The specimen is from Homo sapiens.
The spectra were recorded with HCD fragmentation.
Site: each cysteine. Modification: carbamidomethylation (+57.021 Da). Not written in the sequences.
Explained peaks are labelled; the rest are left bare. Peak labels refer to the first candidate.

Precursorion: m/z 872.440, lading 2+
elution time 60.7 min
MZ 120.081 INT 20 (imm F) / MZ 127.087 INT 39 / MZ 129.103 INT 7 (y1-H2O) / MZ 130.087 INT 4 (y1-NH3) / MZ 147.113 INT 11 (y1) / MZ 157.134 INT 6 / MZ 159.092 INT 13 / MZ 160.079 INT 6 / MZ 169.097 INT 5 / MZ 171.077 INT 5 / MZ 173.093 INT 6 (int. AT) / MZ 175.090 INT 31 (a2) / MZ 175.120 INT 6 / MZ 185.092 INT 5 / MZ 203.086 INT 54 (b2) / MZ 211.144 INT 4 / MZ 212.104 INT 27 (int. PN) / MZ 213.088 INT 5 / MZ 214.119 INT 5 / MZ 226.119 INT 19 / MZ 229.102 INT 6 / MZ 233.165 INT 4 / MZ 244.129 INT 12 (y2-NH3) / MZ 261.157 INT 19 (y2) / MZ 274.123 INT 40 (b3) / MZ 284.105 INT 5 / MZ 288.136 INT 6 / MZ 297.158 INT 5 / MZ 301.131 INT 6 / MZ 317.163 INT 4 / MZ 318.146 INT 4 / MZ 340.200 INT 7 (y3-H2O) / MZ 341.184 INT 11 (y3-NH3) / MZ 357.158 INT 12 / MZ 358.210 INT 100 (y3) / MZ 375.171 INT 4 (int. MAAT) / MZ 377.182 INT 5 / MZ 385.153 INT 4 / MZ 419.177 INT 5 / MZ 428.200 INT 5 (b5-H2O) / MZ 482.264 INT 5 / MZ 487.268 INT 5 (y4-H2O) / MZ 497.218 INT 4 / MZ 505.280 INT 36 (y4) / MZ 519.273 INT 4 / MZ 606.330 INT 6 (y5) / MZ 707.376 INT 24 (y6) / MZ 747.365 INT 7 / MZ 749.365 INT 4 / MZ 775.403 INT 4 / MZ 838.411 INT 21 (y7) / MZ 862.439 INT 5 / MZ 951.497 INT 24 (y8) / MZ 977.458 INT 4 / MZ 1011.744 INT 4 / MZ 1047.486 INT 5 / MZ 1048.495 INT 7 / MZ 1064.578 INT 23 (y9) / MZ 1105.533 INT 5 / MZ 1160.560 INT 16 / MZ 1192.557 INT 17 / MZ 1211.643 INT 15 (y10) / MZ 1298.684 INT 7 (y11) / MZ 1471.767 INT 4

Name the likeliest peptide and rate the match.
AMAATSFILMTTFPNK
Certainty: 0.90
Alternatives: none

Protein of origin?
NSFL1 cofactor p47 (NSFL1C, Q9UNZ2), residues 331 to 346.